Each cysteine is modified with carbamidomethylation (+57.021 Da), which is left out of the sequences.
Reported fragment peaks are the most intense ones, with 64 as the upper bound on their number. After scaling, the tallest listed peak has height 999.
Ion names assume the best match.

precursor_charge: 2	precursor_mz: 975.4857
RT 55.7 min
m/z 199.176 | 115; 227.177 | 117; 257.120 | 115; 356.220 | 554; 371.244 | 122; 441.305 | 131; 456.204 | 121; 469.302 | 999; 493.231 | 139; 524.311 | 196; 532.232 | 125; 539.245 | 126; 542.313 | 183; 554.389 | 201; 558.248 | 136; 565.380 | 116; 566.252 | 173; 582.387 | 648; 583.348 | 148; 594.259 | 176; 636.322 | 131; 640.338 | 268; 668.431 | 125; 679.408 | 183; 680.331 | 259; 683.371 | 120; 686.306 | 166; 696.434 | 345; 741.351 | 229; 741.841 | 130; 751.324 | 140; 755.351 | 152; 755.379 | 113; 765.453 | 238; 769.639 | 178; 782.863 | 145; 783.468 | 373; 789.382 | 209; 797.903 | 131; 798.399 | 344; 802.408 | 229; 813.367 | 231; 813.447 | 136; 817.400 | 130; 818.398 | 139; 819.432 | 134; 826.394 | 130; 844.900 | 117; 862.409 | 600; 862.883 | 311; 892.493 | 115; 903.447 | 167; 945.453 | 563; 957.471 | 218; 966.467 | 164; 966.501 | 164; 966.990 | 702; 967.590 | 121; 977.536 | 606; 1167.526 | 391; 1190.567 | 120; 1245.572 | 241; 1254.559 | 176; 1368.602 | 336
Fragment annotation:
| m/z | ion |
|---|---|
| 640.338 | y5 |
| 755.379 | y6 |
| 826.394 | y7 |
| 1167.526 | y10 |
| 1254.559 | y11 |
| 1368.602 | y12 |
| 741.351 | y13++ |
| 797.903 | y14++ |
| 862.409 | y15++ |
| 227.177 | b2 |
| 356.220 | b3 |
| 469.302 | b4 |
| 582.387 | b5 |
| 696.434 | b6 |
| 783.468 | b7 |
| 789.382 | y14-NH3++ |
| 679.408 | b6-NH3 |
| 765.453 | b7-H2O |
| 977.536 | b9-H2O |
| 441.305 | a4 |
| 554.389 | a5 |
| 668.431 | a6 |
| 966.501 | p-H2O++ |
| 966.990 | p-NH3++ |
Candidate: ILELLNSPDEADHDQIK (confidence 0.90)
Precursor error: -8.9 ppm
Intensity explained: 54%
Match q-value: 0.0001
Precursor neutral mass: 1948.957 Da
Residues whose order the peaks leave open: P8-E10, H13-K17
Another precursor seems to contribute: IIVDTYGGWGAHGGGAFSGK, charge 2, m/z 975.48; its peaks: y9 817.400, b8 819.432, y11 945.453, y14 1245.572

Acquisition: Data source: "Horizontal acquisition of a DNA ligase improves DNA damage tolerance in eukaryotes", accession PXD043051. Origin (species): Adineta vaga. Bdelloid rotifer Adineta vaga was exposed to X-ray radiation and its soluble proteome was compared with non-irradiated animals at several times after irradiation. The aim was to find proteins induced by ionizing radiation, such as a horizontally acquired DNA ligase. The sample: material: whole animal soluble protein extract. Proteins were subjected to digestion with trypsin. Acquisition was done on timsTOF Pro.